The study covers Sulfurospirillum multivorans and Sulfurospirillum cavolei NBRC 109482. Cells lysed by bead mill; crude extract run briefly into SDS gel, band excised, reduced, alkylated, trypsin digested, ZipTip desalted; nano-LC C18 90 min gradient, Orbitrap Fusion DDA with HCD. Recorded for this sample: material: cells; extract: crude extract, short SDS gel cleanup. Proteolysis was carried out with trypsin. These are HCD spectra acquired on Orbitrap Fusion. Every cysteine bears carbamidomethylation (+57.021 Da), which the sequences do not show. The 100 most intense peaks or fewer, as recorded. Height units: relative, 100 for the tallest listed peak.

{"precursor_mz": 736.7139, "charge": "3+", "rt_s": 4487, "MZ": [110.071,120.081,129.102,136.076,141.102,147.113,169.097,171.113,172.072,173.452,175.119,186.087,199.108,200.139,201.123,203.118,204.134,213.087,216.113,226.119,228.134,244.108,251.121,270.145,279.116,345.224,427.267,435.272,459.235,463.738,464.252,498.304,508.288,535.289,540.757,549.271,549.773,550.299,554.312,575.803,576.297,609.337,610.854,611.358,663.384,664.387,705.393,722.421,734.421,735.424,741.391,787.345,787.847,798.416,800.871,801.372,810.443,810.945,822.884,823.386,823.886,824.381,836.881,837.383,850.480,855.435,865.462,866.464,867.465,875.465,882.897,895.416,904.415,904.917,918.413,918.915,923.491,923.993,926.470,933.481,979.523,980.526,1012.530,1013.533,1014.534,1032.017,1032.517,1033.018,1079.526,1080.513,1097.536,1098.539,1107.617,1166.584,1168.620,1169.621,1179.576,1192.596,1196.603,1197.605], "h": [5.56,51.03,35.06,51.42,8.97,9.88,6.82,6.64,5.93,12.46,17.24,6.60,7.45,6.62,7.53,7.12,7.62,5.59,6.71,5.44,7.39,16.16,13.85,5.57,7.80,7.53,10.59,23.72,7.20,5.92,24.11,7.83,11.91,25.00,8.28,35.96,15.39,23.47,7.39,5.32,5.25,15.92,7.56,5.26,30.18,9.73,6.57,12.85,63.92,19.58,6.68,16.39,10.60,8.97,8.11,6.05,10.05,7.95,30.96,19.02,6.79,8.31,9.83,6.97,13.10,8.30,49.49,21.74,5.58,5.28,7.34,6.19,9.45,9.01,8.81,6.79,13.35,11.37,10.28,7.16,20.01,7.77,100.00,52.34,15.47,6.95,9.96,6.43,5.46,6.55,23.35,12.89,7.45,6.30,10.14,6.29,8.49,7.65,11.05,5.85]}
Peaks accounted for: 175.119 -> y1 +R, 435.272 -> y3 +FL, 550.299 -> y4 +D, 663.384 -> y5 +I, 734.421 -> y6 +A, 865.462 -> y7 +M, 1012.530 -> y8 +F, 1168.620 -> y10 +GV, 200.139 -> b2 +KA, 427.267 -> b4 +NI, 498.304 -> b5 +A, 741.391 -> b7 +NE, 855.435 -> b8 +N, 926.470 -> b9 +A, 463.738 -> b9^2+, 1097.536 -> b11 +NG, 549.271 -> b11^2+, 1196.603 -> b12 +V, 575.803 -> y10-H2O^2+, 576.297 -> y10-NH3^2+, 1079.526 -> b11-H2O, 1080.513 -> b11-NH3, 540.757 -> b11-NH3^2+, 1179.576 -> b12-NH3, 172.072 -> int NG, 186.087 -> int AN, 228.134 -> int NI, 251.121 -> int FM-CO, 279.116 -> int FM, 120.081 -> immonium F, 549.773 -> b11^2+ isotope, 664.387 -> y5 isotope, 735.424 -> y6 isotope, 866.464 -> y7 isotope, 867.465 -> y7 2nd isotope, 1013.533 -> y8 isotope, 1014.534 -> y8 2nd isotope, 1098.539 -> b11 isotope, 1169.621 -> y10 isotope, 1197.605 -> b12 isotope
Best hit: KANIANENANGVFMAIDFLR 99%
Molecular formula: C97H154N28O29S
Precursor error: +1.9 ppm
Share of listed intensity explained: 53%
Cleavages seen: 15 of 19
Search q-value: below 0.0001
From protein: Glutamate synthase [NADPH] small chain (gltD, A0AA86AK23)
Protein positions: 241-260
Species: Sulfurospirillum multivorans
Neutral mass: 2207.120 Da
Residues whose order the peaks leave open: K1-A2, N3-I4, N6-E7, F18-L19